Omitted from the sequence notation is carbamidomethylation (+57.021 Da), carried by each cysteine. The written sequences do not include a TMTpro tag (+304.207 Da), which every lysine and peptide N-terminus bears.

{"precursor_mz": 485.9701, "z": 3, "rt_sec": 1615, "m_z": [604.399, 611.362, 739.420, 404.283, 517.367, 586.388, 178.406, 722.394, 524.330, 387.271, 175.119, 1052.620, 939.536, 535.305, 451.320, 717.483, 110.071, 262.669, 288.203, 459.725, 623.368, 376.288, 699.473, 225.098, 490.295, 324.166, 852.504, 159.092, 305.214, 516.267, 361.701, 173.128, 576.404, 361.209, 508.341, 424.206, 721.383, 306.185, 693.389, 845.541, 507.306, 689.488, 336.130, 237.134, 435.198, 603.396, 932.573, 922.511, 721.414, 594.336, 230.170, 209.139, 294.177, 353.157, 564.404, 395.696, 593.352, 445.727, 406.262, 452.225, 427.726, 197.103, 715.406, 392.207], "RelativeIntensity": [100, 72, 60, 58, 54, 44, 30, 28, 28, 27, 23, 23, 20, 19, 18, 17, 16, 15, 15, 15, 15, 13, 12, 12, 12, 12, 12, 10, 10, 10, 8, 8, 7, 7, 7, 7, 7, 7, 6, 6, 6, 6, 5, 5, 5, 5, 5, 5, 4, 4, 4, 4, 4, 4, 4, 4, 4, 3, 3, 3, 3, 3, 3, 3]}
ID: VLSIQSHVIR
Confidence in the match: 99%
Chemical formula: C59[13C]7H115N17[15N]2O17 | Theoretical neutral mass: 1454.8894 Da | Error: -0.6 ppm | Matched intensity: 78% | Protein's organism: Homo sapiens | Observed mass: 1454.888 Da | Stretches of unproven order: none
Fragment assignments: [(110.071, "immonium H"), (175.119, "y1+"), (197.103, "int SH-CO"), (209.139, "int HV-CO"), (225.098, "int SH"), (237.134, "int HV"), (262.669, "y4++"), (288.203, "y2+"), (305.214, "tag ion"), (306.185, "y5++"), (324.166, "int SHV"), (353.157, "int QSH"), (361.209, "y6-H2O++"), (361.701, "y6-NH3++"), (376.288, "a1+"), (387.271, "y3+"), (404.283, "b1+"), (452.225, "int QSHV"), (507.306, "y4-NH3+"), (517.367, "b2+"), (524.330, "y4+"), (576.404, "a3+"), (586.388, "b3-H2O+"), (593.352, "y5-H2O+"), (594.336, "y5-NH3+"), (604.399, "b3+"), (611.362, "y5+"), (689.488, "a4+"), (699.473, "b4-H2O+"), (717.483, "b4+"), (721.414, "y6-H2O+"), (722.394, "y6-NH3+"), (739.420, "y6+"), (845.541, "b5+"), (852.504, "y7+"), (922.511, "y8-NH3+"), (932.573, "b6+"), (939.536, "y8+"), (1052.620, "y9+")]

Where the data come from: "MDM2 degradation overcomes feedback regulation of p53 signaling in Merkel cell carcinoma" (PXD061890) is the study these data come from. The analysed material came from Homo sapiens. The study tests whether degrading MDM2 (KTX-049, KT-253) activates p53 more potently than inhibiting it (DS-3032) in Merkel cell carcinoma. In this dataset, virus-positive MCC cell lines MKL-1 and WaGa were treated in triplicate with DMSO, KTX-049 or DS-3032 for 1 or 24 h. Their proteomes were profiled by TMT multiplexing, with each run being one fraction of a cell-line plex. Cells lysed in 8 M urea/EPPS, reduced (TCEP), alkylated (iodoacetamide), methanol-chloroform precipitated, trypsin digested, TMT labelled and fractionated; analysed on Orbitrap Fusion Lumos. The proteins had been digested by trypsin. The peptide ions were fragmented by HCD; the mass spectrometer was Orbitrap Fusion Lumos.